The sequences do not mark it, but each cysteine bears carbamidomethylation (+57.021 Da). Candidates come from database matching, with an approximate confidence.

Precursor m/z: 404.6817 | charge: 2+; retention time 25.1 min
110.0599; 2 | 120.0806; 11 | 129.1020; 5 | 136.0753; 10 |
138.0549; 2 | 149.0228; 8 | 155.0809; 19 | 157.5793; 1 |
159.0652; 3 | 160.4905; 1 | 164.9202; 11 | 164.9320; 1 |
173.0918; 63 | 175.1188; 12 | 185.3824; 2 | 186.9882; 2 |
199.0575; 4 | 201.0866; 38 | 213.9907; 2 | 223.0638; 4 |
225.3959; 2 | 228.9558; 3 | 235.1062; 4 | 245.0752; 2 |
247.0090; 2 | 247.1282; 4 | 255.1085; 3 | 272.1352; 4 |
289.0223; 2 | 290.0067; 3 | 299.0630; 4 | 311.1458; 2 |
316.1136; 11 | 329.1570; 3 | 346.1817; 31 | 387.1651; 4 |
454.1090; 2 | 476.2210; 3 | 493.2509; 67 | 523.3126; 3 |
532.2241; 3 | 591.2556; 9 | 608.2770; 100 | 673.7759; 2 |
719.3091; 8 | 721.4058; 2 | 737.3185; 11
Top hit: AEDFGNR
Confidence in the match: 0.99
Mass error: -2.8 ppm | Share of listed intensity explained: 76% | Protein: Endoplasmic reticulum mannosyl-oligosaccharide 1,2-alpha-mannosidase (MAN1B1, Q9UKM7) | Measured neutral mass: 807.349 Da | Order taken from the database: G5-N6
Annotation:
120.0806  Imm-F
173.0918  a2+
175.1188  y1+
201.0866  b2+
245.0752  internal ED
247.1282  y4++
272.1352  y2-NH3+
316.1136  b3+
329.1570  y3-NH3+
346.1817  y3+
476.2210  y4-NH3+
493.2509  y4+
591.2556  y5-NH3+
608.2770  y5+
719.3091  y6-H2O+
737.3185  y6+

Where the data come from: Sample: Homo sapiens. Digested with trypsin. Fragmentation was carried out by HCD.